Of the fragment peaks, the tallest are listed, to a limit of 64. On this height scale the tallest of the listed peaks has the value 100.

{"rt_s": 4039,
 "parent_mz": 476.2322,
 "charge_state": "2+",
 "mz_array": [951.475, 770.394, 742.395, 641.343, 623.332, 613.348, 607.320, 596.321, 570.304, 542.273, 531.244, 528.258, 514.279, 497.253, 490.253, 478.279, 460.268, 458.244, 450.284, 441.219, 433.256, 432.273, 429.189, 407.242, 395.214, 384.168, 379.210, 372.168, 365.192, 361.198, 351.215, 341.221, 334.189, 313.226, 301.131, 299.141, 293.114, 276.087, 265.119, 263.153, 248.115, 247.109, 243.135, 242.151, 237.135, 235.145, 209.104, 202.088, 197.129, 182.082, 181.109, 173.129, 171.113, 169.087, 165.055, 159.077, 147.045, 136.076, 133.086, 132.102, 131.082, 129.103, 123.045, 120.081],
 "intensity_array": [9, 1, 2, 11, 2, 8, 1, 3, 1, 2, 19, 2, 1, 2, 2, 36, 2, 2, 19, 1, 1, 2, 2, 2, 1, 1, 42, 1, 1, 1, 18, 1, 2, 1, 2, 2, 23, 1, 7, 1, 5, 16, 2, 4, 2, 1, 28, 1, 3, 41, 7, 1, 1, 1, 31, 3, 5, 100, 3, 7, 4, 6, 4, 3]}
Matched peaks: 182.082 y_1, 209.104 b_2, 379.210 b_4, 478.279 b_5, 641.343 b_6, 293.114 y_2-H2O, 248.115 b_3-H2O, 361.198 b_4-H2O, 460.268 b_5-H2O, 623.332 b_6-H2O, 181.109 a_2, 351.215 a_4, 450.284 a_5, 613.348 a_6, 171.113 internal-GL, 242.151 internal-AGL, 341.221 internal-AGLV, 136.076 immonium Y
Best candidate: HAGLVYEY (very strong, 99%)
Modified residues: none; Molecular formula: C45H62N10O13; Theoretical neutral mass: 950.4498 Da; Mass error: +0.1 ppm; Neutral mass: 950.450 Da; Order not shown by the fragments: H1-A2, G3-L4

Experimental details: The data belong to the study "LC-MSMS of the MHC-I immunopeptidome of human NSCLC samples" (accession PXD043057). The biological material was derived from Homo sapiens. Conditions of this sample: material: lung tumor tissue; clinical group: non-small cell lung carcinoma; extract: MHC class I immunoprecipitation (W6/32), eluted peptides. Peptides analyzed as is, no protease digest. Spectrometer: orbitrap.